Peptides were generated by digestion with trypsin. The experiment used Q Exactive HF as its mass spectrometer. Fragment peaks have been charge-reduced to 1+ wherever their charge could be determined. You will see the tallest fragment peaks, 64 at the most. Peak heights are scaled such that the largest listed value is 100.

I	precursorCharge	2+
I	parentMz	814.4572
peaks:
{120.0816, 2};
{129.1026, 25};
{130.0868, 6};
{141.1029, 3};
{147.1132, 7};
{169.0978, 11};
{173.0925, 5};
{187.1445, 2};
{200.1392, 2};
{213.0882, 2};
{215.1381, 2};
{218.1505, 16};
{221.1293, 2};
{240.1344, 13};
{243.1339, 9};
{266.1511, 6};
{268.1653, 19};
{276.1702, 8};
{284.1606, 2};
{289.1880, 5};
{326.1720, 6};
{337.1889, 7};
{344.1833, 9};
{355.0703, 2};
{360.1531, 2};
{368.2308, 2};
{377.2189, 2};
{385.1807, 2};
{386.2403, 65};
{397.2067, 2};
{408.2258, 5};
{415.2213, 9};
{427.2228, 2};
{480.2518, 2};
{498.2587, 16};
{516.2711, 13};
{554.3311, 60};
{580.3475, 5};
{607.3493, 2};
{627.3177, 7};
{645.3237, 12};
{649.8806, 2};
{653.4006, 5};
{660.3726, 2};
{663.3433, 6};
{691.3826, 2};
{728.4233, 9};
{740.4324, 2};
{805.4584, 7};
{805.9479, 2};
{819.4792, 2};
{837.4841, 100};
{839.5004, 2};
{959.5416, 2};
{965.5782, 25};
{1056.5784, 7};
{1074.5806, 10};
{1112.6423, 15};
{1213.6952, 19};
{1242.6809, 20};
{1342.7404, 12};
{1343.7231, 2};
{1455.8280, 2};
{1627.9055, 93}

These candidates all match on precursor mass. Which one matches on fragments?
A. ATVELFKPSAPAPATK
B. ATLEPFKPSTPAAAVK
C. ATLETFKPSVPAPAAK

Choose C, ATLETFKPSVPAPAAK.

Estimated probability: 99%
Marked peaks: 120.0816 (immonium F), 129.1026 (y1-H2O), 130.0868 (y1-NH3), 141.1029 (internal PA-CO), 147.1132 (y1), 169.0978 (internal PA), 173.0925 (b2), 187.1445 (internal TL-CO), 200.1392 (y2-H2O), 215.1381 (internal TL), 218.1505 (y2), 240.1344 (internal APA), 243.1339 (internal LE), 266.1511 (internal PAP), 268.1653 (b3-H2O), 276.1702 (internal FK), 284.1606 (internal PSV), 289.1880 (y3), 326.1720 (internal TLE-H2O), 337.1889 (internal PAPA), 344.1833 (internal TLE), 368.2308 (y4-H2O), 377.2189 (internal TFK), 386.2403 (y4), 397.2067 (b4-H2O), 408.2258 (internal PAPAA), 415.2213 (b4), 498.2587 (b5-H2O), 516.2711 (b5), 554.3311 (y6), 607.3493 (y12 2+), 645.3237 (b6-H2O), 653.4006 (y7), 663.3433 (b6), 728.4233 (y14 2+), 740.4324 (y8), 805.4584 (prec-H2O 2+), 805.9479 (prec-NH3 2+), 819.4792 (y9-H2O), 837.4841 (y9), 965.5782 (y10), 1056.5784 (b10-H2O), 1074.5806 (b10), 1112.6423 (y11), 1213.6952 (y12), 1242.6809 (b12), 1342.7404 (y13), 1455.8280 (y14), 1627.9055 (prec)